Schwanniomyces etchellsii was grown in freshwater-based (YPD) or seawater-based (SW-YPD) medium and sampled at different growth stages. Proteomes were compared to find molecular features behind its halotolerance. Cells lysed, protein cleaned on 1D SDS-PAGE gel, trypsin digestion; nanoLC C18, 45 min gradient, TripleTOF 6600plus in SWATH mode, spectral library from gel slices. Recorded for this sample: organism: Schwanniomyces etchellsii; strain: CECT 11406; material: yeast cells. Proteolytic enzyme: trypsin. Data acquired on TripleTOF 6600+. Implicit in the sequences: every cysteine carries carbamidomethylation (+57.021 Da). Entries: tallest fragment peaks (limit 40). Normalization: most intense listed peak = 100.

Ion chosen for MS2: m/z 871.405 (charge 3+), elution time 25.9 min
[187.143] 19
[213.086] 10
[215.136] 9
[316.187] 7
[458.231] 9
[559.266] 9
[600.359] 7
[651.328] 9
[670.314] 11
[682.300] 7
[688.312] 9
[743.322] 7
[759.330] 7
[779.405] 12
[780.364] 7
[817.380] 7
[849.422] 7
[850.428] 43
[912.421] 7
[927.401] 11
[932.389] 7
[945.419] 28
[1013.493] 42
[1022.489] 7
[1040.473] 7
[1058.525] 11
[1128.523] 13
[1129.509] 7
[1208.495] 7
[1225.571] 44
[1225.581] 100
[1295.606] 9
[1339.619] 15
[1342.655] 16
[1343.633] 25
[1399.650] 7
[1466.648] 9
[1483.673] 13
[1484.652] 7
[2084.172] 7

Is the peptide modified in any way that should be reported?
No reportable modification.

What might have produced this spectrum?
TLTNEEAGELAGSNPDYAQEDLFK, high, 99%

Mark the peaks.
a2 at 187.143, int(PD) at 213.086, b2 at 215.136, b3 at 316.187, b5 at 559.266, y5 at 651.328, y11++ at 670.314, b6 at 688.312, y6 at 779.405, y7 at 850.428, b9-H2O at 927.401, b9 at 945.419, y8 at 1013.493, b10-H2O at 1040.473, y9 at 1128.523, y10 at 1225.571, y11 at 1339.619, y13 at 1483.673

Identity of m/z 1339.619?
The peak at m/z 1339.619 is assigned to y11, which represents the last 11 residues (NPDYAQEDLFK), charge 1+.

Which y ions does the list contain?
y5, y6, y7, y8, y9, y10, y11 and y13.